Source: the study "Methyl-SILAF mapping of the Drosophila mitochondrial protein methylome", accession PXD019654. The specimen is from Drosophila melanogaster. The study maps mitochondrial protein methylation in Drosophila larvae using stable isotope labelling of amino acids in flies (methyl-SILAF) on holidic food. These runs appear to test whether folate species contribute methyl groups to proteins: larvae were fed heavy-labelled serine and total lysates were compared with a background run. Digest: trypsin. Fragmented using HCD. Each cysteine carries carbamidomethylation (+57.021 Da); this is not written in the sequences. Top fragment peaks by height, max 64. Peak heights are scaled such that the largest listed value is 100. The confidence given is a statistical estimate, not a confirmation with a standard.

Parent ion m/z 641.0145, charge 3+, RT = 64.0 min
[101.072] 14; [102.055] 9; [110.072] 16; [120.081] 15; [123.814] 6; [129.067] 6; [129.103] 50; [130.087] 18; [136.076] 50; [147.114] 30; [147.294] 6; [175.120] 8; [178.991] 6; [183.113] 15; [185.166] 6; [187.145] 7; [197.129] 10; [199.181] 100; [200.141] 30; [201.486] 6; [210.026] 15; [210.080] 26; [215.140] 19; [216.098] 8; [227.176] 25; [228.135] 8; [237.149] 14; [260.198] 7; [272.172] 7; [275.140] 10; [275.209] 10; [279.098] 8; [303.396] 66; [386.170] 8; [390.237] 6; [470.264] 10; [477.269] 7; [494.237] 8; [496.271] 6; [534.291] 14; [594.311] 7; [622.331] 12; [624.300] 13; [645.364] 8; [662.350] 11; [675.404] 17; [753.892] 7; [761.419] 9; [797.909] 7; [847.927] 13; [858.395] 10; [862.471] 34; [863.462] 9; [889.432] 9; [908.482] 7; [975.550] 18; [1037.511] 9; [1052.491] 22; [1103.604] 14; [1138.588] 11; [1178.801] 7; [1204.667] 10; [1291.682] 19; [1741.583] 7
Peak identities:
147.114  y1 +K
275.209  y2 +K
390.237  y3 +D
477.269  y4 +S
534.291  y5 +G
662.350  y6 +Q
761.419  y7 +V
862.471  y8 +T
975.550  y9 +I
1103.604  y10 +Q
1204.667  y11 +T
1291.682  y12 +S
753.892  y14++ +SQ
847.927  y16++ +TS
227.176  b2 +II
129.103  y1-H2O
130.087  y1-NH3
199.181  a2
101.072  imm. Q
Candidate sequences: {"IITSSQSTQITVQGSDKK": "firm, 99%"}
PTMs: none; Formula: C80H141N23O31; Monoisotopic mass: 1920.0164 Da; Matched intensity: 42%; Bond coverage: 14 of 17; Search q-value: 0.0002; Protein match: 2-amino-3-ketobutyrate coenzyme A ligase, mitochondrial (Gcat, Q9VTN9); Species: Drosophila melanogaster; Precursor neutral mass: 1920.022 Da; Residues the ladder does not order: T3-S4, S5-Q6